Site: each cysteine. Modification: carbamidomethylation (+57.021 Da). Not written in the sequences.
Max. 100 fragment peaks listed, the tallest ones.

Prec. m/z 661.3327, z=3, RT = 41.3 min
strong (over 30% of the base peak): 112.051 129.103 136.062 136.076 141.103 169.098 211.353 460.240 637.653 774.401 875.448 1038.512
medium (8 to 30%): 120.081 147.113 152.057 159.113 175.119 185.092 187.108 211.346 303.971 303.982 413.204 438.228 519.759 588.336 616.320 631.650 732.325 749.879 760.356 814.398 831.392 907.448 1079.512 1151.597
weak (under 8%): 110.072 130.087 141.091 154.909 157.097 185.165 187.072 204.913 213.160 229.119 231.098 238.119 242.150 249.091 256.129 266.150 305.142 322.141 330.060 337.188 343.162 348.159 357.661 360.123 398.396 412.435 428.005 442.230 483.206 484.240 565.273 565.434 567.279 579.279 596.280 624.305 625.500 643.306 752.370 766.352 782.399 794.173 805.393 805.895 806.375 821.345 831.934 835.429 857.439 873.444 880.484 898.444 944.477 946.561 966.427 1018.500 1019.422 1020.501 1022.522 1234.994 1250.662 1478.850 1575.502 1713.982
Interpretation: APSVETM[Oxidation]VLYTGEKPSEK
Match probability: 0.99
Formula: C86H140N20O31S; Mass error: +2.5 ppm; Matched intensity: 64%; Backbone bonds with an ion: 13 of 17; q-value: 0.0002; Protein match: Large ribosomal subunit protein bL32m (Mrpl32, Q9DCI9); Location: 150-167; Observed mass: 1980.976 Da
Assignments:
  129.103 y1-18
  130.087 y1-17
  136.076 immonium Y
  141.103 a2
  147.113 y1
  157.097 int PS-28
  159.113 int SV-28
  169.098 b2
  185.092 int PS
  185.165 int VL-28
  187.072 int GE
  187.108 int SV
  213.160 int VL
  229.119 int VE
  231.098 int ET
  238.119 b3-18
  249.091 int TM[Oxidation]
  256.129 b3
  322.141 int YTG
  337.188 b4-18
  348.159 int TM[Oxidation]V
  413.204 int PSVE
  438.228 y8(2+)
  442.230 y4-18
  460.240 y4
  484.240 b5
  519.759 y9(2+)
  567.279 b6-18
  588.336 y5
  637.653 y17(3+)
  732.325 b7
  749.879 y13(2+)
  774.401 y7
  782.399 y14-64(2+)
  805.393 y14-18(2+)
  805.895 y14-18(2+) isotope
  814.398 y14(2+)
  831.392 b8
  857.439 y8-18
  875.448 y8
  880.484 b9-64
  898.444 y16-18(2+)
  907.448 y16(2+)
  944.477 b9
  1020.501 y9-18
  1038.512 y9
  1151.597 y10
  1250.662 y11

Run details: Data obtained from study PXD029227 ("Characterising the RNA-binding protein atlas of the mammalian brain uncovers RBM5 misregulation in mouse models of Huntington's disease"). Taxon: Mus musculus. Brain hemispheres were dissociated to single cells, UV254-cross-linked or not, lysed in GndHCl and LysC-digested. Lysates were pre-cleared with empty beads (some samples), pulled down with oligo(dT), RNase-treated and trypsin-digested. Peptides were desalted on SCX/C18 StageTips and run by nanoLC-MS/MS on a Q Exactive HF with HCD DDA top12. Experimental condition: material: brain hemisphere dissociated cells; genotype: wild type (R6/2 littermate); treatment: UV cross-linked (254 nm); extract: oligo(dT) pull-down of RNA-bound peptides; method: Q Exactive HF, C18 nanoLC, DDA. Proteins were proteolysed with trypsin. Peptide fragmentation: HCD.